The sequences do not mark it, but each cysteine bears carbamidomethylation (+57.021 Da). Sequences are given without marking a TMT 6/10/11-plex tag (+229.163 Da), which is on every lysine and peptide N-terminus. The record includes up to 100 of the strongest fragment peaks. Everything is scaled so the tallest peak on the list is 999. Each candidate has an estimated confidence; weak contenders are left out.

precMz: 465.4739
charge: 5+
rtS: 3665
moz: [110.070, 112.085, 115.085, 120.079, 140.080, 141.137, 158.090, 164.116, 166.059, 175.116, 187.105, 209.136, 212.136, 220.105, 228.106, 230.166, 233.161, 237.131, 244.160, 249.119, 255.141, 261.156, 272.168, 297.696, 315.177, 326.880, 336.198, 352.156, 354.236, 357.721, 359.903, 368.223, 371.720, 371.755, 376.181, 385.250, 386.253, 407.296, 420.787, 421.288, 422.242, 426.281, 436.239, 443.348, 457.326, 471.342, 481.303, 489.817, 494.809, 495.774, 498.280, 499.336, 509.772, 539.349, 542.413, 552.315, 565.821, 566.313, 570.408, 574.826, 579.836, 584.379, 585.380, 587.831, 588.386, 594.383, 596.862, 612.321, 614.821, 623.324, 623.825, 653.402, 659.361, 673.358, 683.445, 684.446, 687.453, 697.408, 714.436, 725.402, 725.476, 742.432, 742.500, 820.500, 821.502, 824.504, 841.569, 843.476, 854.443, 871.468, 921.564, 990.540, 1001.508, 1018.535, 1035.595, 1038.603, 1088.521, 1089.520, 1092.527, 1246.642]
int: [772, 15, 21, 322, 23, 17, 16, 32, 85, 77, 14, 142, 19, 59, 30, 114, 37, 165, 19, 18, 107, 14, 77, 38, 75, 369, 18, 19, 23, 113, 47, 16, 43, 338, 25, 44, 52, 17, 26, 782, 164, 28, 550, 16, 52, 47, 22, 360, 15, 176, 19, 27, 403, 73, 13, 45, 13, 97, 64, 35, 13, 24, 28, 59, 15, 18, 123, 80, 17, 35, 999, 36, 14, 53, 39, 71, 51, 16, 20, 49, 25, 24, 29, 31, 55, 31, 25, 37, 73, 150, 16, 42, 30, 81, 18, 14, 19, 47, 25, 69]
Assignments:
175.12: y1
272.17: y2
385.25: y3
742.50: y4
371.76: y4(2+)
841.57: y5
421.29: y5(2+)
489.82: y6(2+)
326.88: y6(3+)
539.35: y7(2+)
359.90: y7(3+)
596.86: y8(2+)
653.40: y9(2+)
315.18: b3(2+)
742.43: b4
371.72: b4(2+)
871.47: b5
436.24: b5(2+)
1018.54: b6
509.77: b6(2+)
566.31: b7(2+)
1246.64: b8
623.83: b8(2+)
673.36: b9(2+)
158.09: y1-NH3
255.14: y2-NH3
368.22: y3-NH3
725.48: y4-NH3
481.30: y6-NH3(2+)
498.28: b2-NH3
612.32: b3-NH3
725.40: b4-NH3
854.44: b5-NH3
1001.51: b6-NH3
614.82: b8-H2O(2+)
714.44: a4
843.48: a5
990.54: a6
209.14: int VH-CO
233.16: int FI-CO
237.13: int VH
261.16: int FI
336.20: int VHV
352.16: int DVH
376.18: int FID
443.35: int KL-CO
457.33: int VK
471.34: int KL
570.41: int VKL
594.38: int HVK
110.07: immonium H
112.09: immonium R-NH3
120.08: immonium F
230.17: whole tag
Likeliest peptide: RENLEFIDVHVKLPR
Estimated probability: 0.99
PTMs: only the fixed ones
Molecular formula: C100[13C]8H177N27[15N]2O27
Monoisotopic mass: 2322.3578 Da
Bond coverage: 12 of 14
Protein match: Leukocyte elastase inhibitor A (Serpinb1a, Q9D154)
Residues: 261-275
Neutral mass: 2322.333 Da

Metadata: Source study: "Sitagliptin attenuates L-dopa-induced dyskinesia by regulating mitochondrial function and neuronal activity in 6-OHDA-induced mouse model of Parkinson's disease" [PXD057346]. Species sampled: Mus musculus. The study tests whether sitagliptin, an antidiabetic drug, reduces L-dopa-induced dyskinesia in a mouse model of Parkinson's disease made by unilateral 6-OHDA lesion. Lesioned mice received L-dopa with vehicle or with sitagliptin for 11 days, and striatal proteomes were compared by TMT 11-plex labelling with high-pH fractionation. The sample: run type: fraction series; material: striatum; mixed conditions: vehicle + L-dopa and sitagliptin + L-dopa; fraction: fraction 11. The peptides come from proteins digested with trypsin. Run on Orbitrap Exploris 240, fragmented with HCD.